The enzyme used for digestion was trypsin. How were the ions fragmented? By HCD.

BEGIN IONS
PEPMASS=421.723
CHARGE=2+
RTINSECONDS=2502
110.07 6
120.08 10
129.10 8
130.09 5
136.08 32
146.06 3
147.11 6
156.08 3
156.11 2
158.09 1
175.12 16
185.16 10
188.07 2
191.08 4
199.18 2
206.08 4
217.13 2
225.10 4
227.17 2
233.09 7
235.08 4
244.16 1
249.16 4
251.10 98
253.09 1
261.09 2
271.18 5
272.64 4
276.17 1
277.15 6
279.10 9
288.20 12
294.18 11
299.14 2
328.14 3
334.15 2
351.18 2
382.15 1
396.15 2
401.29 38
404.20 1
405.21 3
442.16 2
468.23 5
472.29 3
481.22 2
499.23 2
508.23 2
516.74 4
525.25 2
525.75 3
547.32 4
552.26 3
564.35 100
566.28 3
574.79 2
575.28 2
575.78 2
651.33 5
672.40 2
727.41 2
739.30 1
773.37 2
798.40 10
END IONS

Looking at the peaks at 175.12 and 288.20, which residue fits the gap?
The gap equals 113.08 and corresponds to leucine or isoleucine (L/I), which has a residue mass of 113.08.

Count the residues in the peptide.
The peptide has 6 residues.

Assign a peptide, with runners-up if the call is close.
DYYLIR, probability 0.98

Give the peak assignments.
564.35 → y4
251.10 → a2
401.29 → y3
136.08 → imm. Y
175.12 → y1
288.20 → y2
279.10 → b2
277.15 → int. YL
271.18 → y2-NH3
249.16 → int. YL-CO
547.32 → y4-NH3
261.09 → b2-H2O
199.18 → int. LI-CO
227.17 → int. LI
442.16 → b3
727.41 → y5
158.09 → y1-NH3

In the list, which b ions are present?
b2 and b3.

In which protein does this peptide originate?
Vam6/Vps39-like protein (VPS39, Q96JC1), residues 184 to 189.

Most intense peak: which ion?
The signal at m/z 564.35 corresponds to y4, namely the last 4 residues (YLIR), charge 1+.

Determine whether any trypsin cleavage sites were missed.
Missed cleavages: none.